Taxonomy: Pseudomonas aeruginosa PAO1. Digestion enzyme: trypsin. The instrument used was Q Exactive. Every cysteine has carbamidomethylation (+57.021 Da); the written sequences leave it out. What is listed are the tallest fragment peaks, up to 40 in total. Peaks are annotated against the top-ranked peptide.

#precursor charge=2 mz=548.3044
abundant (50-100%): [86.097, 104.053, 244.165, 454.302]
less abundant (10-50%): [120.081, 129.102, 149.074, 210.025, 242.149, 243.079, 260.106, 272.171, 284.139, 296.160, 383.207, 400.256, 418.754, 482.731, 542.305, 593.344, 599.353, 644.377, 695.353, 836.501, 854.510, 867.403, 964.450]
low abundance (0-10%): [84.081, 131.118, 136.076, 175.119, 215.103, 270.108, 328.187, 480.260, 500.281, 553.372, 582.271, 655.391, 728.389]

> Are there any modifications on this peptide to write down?
The answer is no.

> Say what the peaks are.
{"Imm-K-NH3": 84.081, "Imm-L/I": 86.097, "Imm-M": 104.053, "y1-H2O": 129.102, "b2-NH3": 243.079, "y2": 244.165, "b2": 260.106, "int(PW)": 284.139, "int(PWV)": 383.207, "y7(2+)": 418.754, "y4": 454.302, "int(PWVP)": 480.260, "y5": 553.372, "int(PWVPI)": 593.344, "y7": 836.501}

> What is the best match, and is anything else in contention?
1. MQPWVPIPK, probability 99%

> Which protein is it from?
Amidase domain-containing protein (PA4163, Q9HWL8), residues 252 to 260.